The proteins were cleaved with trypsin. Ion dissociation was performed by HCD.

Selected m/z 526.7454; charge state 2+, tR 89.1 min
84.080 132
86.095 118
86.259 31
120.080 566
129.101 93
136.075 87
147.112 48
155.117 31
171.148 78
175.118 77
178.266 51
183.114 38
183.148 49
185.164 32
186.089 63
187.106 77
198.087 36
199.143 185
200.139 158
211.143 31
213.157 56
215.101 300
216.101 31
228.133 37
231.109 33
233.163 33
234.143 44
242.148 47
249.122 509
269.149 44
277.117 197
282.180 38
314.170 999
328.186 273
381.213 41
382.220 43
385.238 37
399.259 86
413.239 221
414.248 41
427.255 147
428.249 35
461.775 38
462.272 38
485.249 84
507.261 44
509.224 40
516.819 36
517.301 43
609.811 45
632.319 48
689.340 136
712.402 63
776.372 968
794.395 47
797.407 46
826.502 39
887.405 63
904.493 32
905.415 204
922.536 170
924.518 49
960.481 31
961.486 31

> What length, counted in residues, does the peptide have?
8 residues long.

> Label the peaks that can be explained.
120.08 [imm(F)] | 136.08 [imm(Y)] | 175.12 [y(1)] | 249.12 [a(2)] | 277.12 [b(2)] | 485.25 [y(3)] | 632.32 [y(4)] | 689.34 [y(5)] | 776.37 [y(6)] | 887.41 [y(7)-H2O] | 905.42 [y(7)]

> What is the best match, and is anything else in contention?
  FESGFFYR | near certain